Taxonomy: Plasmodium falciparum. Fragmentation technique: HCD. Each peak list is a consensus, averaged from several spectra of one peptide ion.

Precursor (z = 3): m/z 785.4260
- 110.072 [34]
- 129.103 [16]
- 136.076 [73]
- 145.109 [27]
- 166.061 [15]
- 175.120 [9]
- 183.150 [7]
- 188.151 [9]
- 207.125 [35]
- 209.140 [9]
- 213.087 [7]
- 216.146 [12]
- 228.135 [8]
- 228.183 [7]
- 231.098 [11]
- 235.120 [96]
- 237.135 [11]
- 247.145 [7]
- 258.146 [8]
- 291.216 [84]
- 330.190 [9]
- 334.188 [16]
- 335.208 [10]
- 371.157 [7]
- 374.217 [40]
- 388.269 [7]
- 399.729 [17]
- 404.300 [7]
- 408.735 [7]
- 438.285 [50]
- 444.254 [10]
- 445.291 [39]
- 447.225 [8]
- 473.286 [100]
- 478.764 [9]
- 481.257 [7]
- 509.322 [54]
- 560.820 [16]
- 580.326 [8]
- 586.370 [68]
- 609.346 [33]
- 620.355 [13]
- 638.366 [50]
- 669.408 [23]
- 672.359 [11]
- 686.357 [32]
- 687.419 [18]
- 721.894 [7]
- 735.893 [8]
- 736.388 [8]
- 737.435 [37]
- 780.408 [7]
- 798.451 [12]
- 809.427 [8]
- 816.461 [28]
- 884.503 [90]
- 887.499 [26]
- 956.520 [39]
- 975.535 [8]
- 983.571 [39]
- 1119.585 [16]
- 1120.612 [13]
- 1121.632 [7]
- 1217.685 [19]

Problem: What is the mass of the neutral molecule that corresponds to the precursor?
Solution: Subtract 1.00728 from the m/z and multiply the result by 3: 2353.256 Da.

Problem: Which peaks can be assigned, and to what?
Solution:
| m/z | ion |
|---|---|
| 291.216 | y1 |
| 438.285 | y2 |
| 509.322 | y3 |
| 638.366 | y4 |
| 737.435 | y5 |
| 884.503 | y6 |
| 983.571 | y7 |
| 560.820 | y8++ |
| 1217.685 | y9 |
| 609.346 | y9++ |
| 216.146 | b1 |
| 374.217 | b3 |
| 473.286 | b4 |
| 586.370 | b5 |
| 687.419 | b6 |
| 816.461 | b7 |
| 887.499 | b8 |
| 686.357 | b12++ |
| 735.893 | b13++ |
| 809.427 | b14++ |
| 620.355 | y4-H2O |
| 669.408 | b6-H2O |
| 798.451 | b7-H2O |
| 956.520 | b9-H2O |
| 1119.585 | b10-H2O |
| 188.151 | a1 |
| 445.291 | a4 |
| 207.125 | internal-PH-CO |
| 209.140 | internal-HV-CO |
| 213.087 | internal-TE-H2O |
| 231.098 | internal-TE |
| 235.120 | internal-PH |
| 237.135 | internal-HV |
| 247.145 | internal-VF |
| 258.146 | internal-TGV |
| 334.188 | internal-PHV |
| 447.225 | internal-FVEA |
| 481.257 | internal-PHVF |
| 580.326 | internal-PHVFV |
| 110.072 | immonium H |
| 136.076 | immonium Y |
| 145.109 | cleaved tag |
| 736.388 | b13++ 13C |

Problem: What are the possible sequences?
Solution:
  [iTRAQ4plex]-ATGVITEASYPHVFVEAFK[iTRAQ4plex]	high

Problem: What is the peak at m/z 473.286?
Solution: The ion b4 accounts for m/z 473.286: the first 4 residues (ATGV), charge 1+.

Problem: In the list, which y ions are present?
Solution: y1, y2, y3, y4, y5, y6, y7, y8 and y9.

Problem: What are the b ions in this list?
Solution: b1, b3, b4, b5, b6, b7, b8, b12, b13 and b14.